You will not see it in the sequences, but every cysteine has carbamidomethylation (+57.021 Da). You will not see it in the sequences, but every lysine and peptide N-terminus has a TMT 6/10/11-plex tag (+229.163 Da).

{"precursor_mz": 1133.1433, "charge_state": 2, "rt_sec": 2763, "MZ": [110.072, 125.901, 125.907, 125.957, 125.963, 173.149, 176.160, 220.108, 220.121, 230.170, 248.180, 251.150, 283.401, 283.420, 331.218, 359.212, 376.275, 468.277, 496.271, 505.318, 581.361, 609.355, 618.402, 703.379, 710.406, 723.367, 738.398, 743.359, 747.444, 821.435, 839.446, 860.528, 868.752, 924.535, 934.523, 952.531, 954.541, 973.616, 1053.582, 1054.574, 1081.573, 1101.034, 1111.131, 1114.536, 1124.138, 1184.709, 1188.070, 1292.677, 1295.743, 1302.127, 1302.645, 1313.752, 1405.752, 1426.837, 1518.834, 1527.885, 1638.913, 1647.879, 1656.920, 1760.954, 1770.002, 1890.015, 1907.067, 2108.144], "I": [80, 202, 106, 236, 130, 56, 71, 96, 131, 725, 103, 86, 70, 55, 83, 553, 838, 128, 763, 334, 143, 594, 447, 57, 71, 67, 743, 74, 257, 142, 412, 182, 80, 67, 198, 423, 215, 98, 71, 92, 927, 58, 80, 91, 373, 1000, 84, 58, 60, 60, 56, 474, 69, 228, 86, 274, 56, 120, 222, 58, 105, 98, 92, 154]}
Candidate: EHLETIEPNLLELEK
Certainty: near certain, 99%
Other contenders: n/a
Modifications: only the fixed ones; Molecular formula: C96[13C]8H171N21[15N]2O32; Calculated monoisotopic mass: 2264.2670 Da; Bond coverage: 13 of 14; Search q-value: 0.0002; From protein: Chemotaxis protein CheA (E8L03_05850, A0ABX6ND03); Residues whose order the peaks leave open: P8-N9
Marked peaks:
110.072 → imm. H
230.170 → cleaved tag
251.150 → internal-HL
331.218 → a_1
359.212 → b_1
376.275 → y_1
468.277 → a_2
496.271 → b_2
505.318 → y_2
581.361 → a_3
609.355 → b_3
618.402 → y_3
703.379 → b_10 2+
710.406 → a_4
738.398 → b_4
747.444 → y_4
821.435 → b_5-H2O
839.446 → b_5
860.528 → y_5
924.535 → a_6
934.523 → b_6-H2O
952.531 → b_6
973.616 → y_6
1053.582 → a_7
1081.573 → b_7
1124.138 → precursor-H2O 2+
1184.709 → y_8
1292.677 → b_9
1295.743 → y_9-H2O
1313.752 → y_9
1405.752 → b_10
1426.837 → y_10
1518.834 → b_11
1527.885 → y_11
1638.913 → y_12-H2O
1647.879 → b_12
1656.920 → y_12
1760.954 → b_13
1770.002 → y_13
1890.015 → b_14
1907.067 → y_14

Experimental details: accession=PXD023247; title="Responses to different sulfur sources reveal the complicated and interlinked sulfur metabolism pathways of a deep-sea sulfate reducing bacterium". Sample species: Oceanidesulfovibrio marinus. Sample conditions: run type: fraction series; strain: CS1; material: cells. The peptides result from digestion with trypsin. Which instrument and fragmentation? Q Exactive Plus and HCD.